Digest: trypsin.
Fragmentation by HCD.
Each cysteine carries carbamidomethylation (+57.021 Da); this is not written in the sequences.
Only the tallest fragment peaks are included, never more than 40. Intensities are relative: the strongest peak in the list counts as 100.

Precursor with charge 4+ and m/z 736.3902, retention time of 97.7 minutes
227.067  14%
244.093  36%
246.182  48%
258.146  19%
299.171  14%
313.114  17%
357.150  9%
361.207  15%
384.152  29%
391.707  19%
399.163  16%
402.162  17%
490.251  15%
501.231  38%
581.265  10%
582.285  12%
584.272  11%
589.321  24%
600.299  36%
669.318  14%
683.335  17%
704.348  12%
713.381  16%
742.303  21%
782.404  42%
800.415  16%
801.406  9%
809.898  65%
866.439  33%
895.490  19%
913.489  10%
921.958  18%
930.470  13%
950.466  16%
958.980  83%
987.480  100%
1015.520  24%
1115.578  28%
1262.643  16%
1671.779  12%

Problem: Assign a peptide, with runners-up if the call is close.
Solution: DQSAVVLSLLGQLGNNAFKPWDVEDVK
Estimated confidence: firm

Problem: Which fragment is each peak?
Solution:
987.480: y8
958.980: y17²⁺
809.898: y14²⁺
246.182: y2
782.404: b8-H2O
501.231: b5
600.299: b6
244.093: b2
866.439: y15²⁺
384.152: b4-H2O
1115.578: y9
1015.520: y18²⁺
589.321: y5
742.303: internal PWDVED
895.490: b9-H2O
258.146: internal SAV
921.958: y16-NH3²⁺
402.162: b4
313.114: b3-H2O
1262.643: y10
713.381: b7
950.466: y17-NH3²⁺
800.415: b8
361.207: y3
490.251: y4
299.171: internal LGQ
227.067: b2-NH3
930.470: y16²⁺
582.285: b6-H2O
704.348: y6
357.150: internal GNNA

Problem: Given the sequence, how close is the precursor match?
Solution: The calculated m/z equals 736.3869; accordingly, the error equals +4.5 ppm.

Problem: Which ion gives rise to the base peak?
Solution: m/z: 987.480 | Ion: y8 | Description: the last 8 residues (PWDVEDVK), charge 1+

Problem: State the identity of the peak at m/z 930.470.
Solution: The ion y16²⁺ accounts for m/z 930.470: the last 16 residues (QLGNNAFKPWDVEDVK), charge 2+.

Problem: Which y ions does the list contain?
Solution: y2, y3, y4, y5, y6, y8, y9, y10, y14, y15, y16, y17 and y18.